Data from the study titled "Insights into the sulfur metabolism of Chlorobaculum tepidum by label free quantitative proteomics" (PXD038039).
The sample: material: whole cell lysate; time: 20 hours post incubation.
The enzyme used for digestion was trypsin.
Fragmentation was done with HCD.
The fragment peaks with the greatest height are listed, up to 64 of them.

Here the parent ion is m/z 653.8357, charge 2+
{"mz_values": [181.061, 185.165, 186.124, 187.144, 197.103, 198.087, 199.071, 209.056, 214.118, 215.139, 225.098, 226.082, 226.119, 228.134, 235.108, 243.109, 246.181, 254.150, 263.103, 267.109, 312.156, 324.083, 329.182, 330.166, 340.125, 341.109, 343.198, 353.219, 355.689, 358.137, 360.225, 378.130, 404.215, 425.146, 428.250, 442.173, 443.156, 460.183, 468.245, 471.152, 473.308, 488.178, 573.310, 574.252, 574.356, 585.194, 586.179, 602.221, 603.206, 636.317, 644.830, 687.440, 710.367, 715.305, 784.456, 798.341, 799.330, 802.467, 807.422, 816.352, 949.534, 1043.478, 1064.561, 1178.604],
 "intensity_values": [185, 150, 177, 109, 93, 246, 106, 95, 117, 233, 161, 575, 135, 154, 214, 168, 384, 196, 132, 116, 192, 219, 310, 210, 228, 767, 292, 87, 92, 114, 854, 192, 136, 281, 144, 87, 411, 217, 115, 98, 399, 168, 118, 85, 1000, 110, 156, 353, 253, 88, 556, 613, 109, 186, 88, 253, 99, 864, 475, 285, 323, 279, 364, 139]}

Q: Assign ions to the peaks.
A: y2 +VK (246.181), y3 +N (360.225), y4 +I (473.308), y5 +T (574.356), y6 +I (687.440), y7 +D (802.467), y8 +F (949.534), y9 +D (1064.561), y10 +N (1178.604), b2 +QN (243.109), b3 +D (358.137), y3-NH3 (343.198), y7-H2O (784.456), b2-H2O (225.098), b2-NH3 (226.082), b3-H2O (340.125), b3-NH3 (341.109), b4-NH3 (488.178), b5-H2O (602.221), b5-NH3 (603.206), b6-H2O (715.305), b7-H2O (816.352), b9-H2O (1043.478), p-H2O++ (644.830), int. NV-CO (186.124), int. IT-CO (187.144), int. NV (214.118), int. IT (215.139), int. IN (228.134), int. DF-CO (235.108), int. DF (263.103), int. DIT-H2O (312.156), int. TIN (329.182), int. DIT (330.166), int. DFD (378.130), int. TINV (428.250)

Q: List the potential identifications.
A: QNDFDITINVK - 99%